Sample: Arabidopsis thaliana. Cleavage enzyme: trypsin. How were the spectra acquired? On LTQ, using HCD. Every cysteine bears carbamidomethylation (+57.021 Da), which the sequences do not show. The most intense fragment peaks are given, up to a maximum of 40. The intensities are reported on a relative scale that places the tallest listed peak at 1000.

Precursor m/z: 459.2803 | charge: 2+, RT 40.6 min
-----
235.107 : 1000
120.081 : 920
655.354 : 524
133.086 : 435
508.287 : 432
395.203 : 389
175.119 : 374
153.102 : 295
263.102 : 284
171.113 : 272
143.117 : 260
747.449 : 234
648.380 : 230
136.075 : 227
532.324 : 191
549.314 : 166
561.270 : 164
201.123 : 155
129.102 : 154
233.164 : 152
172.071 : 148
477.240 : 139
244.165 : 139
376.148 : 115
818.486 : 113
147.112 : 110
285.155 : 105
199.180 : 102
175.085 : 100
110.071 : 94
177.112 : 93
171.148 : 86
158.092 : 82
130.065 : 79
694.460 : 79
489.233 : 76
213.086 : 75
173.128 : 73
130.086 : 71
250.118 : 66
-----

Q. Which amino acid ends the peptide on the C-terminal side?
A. That is arginine (R).

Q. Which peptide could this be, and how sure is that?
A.
#1 VAVVNLFR (confidence 0.99)

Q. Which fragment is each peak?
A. {"120.081": "imm F", "143.117": "a2", "153.102": "b2-H2O", "158.092": "y1-NH3", "171.113": "b2", "175.119": "y1", "549.314": "y4", "648.380": "y5", "747.449": "y6", "818.486": "y7"}